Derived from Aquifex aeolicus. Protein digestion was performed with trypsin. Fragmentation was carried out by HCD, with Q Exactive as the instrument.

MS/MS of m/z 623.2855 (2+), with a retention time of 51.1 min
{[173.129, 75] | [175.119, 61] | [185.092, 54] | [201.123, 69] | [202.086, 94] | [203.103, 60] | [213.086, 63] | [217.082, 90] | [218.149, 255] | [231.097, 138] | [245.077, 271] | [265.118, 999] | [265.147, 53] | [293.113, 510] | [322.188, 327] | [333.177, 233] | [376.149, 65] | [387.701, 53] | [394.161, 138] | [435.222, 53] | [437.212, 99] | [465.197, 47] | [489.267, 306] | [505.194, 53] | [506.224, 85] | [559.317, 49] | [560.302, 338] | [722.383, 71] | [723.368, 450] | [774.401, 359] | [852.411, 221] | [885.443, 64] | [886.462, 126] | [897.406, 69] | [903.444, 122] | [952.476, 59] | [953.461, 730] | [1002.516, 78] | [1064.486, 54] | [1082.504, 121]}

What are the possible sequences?
YETEYAGVN[Deamidated]AK
Match confidence: near certain
Also possible: none in contention

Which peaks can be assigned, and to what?
y2-NH3	201.123
internal ET-CO	203.103
internal ET-H2O	213.086
y2	218.149
internal ET	231.097
a2	265.118
b2	293.113
y3	333.177
b3-H2O	376.149
b3	394.161
internal TEYA	465.197
y5	489.267
b4-H2O	505.194
y6	560.302
y7	723.368
y8	852.411
y9	953.461
y10-H2O	1064.486
y10	1082.504